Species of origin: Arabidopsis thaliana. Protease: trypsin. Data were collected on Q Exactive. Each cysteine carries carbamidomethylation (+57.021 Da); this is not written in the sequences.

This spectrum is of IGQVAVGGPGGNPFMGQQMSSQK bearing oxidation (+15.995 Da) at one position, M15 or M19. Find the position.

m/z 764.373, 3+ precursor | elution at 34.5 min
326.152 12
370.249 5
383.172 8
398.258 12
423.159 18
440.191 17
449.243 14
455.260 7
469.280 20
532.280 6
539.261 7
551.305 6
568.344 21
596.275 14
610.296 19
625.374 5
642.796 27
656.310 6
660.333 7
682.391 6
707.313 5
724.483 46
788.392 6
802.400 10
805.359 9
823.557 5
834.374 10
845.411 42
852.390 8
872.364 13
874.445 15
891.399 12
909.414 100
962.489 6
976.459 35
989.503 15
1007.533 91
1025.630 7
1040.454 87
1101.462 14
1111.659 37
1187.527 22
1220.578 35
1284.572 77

Judged by y_5 at 596.275, y_7 at 852.390 and y_8 at 909.414, the fit is to M19 and not to M15. Modified at M19: IGQVAVGGPGGNPFMGQQM(ox)SSQK.

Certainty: 0.99
Fragment annotation:
- y_4, 449.24
- b_5, 469.28
- b_6, 568.34
- y_5, 596.28
- b_7, 625.37
- y_11 2+, 642.80
- y_6-CH4SO, 660.33
- b_8, 682.39
- y_6-NH3, 707.31
- y_7-CH4SO, 788.39
- y_15 2+, 805.36
- y_7-H2O, 834.37
- y_8-CH4SO, 845.41
- y_7, 852.39
- y_8-H2O, 891.40
- y_8, 909.41
- y_9-CH4SO, 976.46
- b_12, 1007.53
- y_9, 1040.45
- y_10, 1187.53
- y_11-CH4SO, 1220.58
- y_11, 1284.57